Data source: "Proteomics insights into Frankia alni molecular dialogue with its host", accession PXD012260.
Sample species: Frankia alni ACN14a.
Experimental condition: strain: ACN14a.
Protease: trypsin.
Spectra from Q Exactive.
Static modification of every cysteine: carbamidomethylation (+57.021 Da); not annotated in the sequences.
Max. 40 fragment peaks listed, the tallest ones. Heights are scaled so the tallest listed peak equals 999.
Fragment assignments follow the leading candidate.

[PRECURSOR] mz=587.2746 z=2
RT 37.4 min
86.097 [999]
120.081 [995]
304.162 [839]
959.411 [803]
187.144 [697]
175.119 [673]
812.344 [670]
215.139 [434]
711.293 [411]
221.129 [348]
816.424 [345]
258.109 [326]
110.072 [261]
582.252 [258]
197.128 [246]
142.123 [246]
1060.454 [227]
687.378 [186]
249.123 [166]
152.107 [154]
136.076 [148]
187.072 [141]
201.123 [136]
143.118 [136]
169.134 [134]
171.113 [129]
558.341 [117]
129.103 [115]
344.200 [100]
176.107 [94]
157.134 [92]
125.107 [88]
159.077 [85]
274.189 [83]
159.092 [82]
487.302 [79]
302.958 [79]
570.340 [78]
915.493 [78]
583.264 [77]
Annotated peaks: 175.119 (y1+ +R); 304.162 (y2+ +E); 582.252 (y4+ +YD); 711.293 (y5+ +E); 812.344 (y6+ +T); 959.411 (y7+ +F); 1060.454 (y8+ +T); 215.139 (b2+ +LT); 197.128 (b2-H2O+); 344.200 (b3-H2O+); 187.144 (a2+); 221.129 (internal TF-CO); 249.123 (internal TF); 86.097 (L/I immonium); 120.081 (F immonium); 136.076 (Y immonium)
Peptide candidates:
1) LTFTEYDER (0.99)
Modified residues: none | Elemental formula: C52H76N12O19 | Theoretical neutral mass: 1172.5350 Da | Precursor mass error: -0.3 ppm | Intensity explained: 71% | Cleavages seen: 7 of 8 | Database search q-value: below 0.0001 | Measured neutral mass: 1172.535 Da | Residues the ladder does not order: Y6-D7
Likely co-fragmented peptide: ADAVEEAAAAVR (2+, m/z 586.80): 187.072 (b2+); 258.109 (b3+); 274.189 (y2+); 487.302 (y5+); 687.378 (y7+); 816.424 (y8+); 915.493 (y9+)